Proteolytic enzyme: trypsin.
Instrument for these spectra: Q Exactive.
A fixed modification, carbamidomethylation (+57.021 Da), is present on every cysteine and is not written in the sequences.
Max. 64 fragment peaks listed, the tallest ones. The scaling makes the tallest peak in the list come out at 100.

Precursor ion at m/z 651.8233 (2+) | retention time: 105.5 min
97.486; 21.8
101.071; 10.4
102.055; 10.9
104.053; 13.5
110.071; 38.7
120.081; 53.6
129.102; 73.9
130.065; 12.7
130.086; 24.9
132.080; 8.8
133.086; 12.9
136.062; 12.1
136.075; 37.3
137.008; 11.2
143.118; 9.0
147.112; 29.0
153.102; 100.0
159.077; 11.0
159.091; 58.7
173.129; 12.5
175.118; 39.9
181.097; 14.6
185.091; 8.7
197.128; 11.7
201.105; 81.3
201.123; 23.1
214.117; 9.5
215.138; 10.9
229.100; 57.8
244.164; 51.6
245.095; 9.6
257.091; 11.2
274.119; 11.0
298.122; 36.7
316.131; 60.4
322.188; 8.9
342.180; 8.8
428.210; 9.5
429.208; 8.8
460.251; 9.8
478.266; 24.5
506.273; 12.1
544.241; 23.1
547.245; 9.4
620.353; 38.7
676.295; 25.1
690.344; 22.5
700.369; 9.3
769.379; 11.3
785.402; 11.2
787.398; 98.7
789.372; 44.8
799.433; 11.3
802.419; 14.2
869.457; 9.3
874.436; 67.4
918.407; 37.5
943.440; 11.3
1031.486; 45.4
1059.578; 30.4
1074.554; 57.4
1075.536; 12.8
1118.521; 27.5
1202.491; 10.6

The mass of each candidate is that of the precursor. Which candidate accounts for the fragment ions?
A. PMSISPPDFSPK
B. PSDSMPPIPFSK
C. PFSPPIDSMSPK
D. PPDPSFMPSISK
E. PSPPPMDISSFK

Result: A, PMSISPPDFSPK.

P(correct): 99%
Annotation: 147.112 -> y1, 244.164 -> y2, 478.266 -> y4, 690.344 -> y6, 787.398 -> y7, 874.436 -> y8, 1074.554 -> y10, 229.100 -> b2, 316.131 -> b3, 129.102 -> y1-H2O, 130.086 -> y1-NH3, 460.251 -> y4-H2O, 769.379 -> y7-H2O, 298.122 -> b3-H2O, 201.105 -> a2, 173.129 -> internal SI-CO, 185.091 -> internal SP, 201.123 -> internal SI, 544.241 -> internal PPDFS, 104.053 -> M immonium, 120.081 -> F immonium